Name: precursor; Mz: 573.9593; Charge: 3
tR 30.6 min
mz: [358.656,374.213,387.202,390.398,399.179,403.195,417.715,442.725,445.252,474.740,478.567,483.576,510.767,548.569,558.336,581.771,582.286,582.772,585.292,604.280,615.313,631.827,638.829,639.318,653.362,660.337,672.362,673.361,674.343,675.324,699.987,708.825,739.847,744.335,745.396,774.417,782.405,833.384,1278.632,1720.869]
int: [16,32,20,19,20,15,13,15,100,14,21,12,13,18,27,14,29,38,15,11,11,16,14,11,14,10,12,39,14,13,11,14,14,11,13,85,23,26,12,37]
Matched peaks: 374.213 y4 | 445.252 y5 +A | 558.336 y6 +L | 673.361 y7 +D | 774.417 y8 +T | 833.384 b8 | 581.771 b11++ +LTD | 358.656 b7-H2O++
Proposed peptide: GTANM[Oxidation]KDVLTDLAGAAR
Assignment confidence: high, 90%
PTMs: oxidation on M5; Calculated mass: 1718.8621 Da; Backbone bonds with an ion: 6 of 16; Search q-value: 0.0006; Protein match: Fungal lipase-type domain-containing protein (CHLRE_09g390615v5, A0A2K3DE56); Taxon: Chlamydomonas reinhardtii

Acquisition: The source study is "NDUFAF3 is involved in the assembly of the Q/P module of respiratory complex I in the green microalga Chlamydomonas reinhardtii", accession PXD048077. The origin of the sample is Chlamydomonas reinhardtii. Sample details: material: purified mitochondria; extract: immunoprecipitation eluate. The protease here was trypsin. MS instrument: Q Exactive.